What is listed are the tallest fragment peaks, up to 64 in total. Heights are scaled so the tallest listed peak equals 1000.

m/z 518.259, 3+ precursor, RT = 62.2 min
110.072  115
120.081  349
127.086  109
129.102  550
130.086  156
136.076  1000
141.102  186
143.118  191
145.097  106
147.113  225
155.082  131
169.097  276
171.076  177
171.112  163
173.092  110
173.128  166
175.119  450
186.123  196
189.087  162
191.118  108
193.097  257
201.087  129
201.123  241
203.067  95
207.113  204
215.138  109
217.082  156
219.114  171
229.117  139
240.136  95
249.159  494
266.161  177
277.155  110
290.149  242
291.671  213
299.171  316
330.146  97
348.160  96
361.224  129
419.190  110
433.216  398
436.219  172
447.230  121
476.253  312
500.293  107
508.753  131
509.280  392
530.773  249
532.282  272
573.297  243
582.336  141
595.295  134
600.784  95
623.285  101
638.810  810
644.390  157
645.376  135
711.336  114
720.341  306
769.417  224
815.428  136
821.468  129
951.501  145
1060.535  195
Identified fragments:
  175.119 y1
  644.390 y5
  1060.535 y9
  530.773 y9++
  595.295 y10++
  638.810 y11++
  720.341 y12++
  277.155 b2
  711.336 y12-H2O++
  249.159 a2
  136.076 immonium Y
Ranking: {"IYSESDDVNKVQR": 0.99}
Calculated mass: 1551.7529 Da | Backbone bonds with an ion: 6 of 12 | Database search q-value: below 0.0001 | Neutral mass: 1551.755 Da | Residues the ladder does not order: S5-V8, N9-Q12

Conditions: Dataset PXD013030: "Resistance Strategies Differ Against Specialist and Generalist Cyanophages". Sample details: organism: Synechococcus; treatment: cyanophage infection. The proteins had been digested by trypsin. Tandem mass spectra were obtained on Q Exactive by means of HCD fragmentation.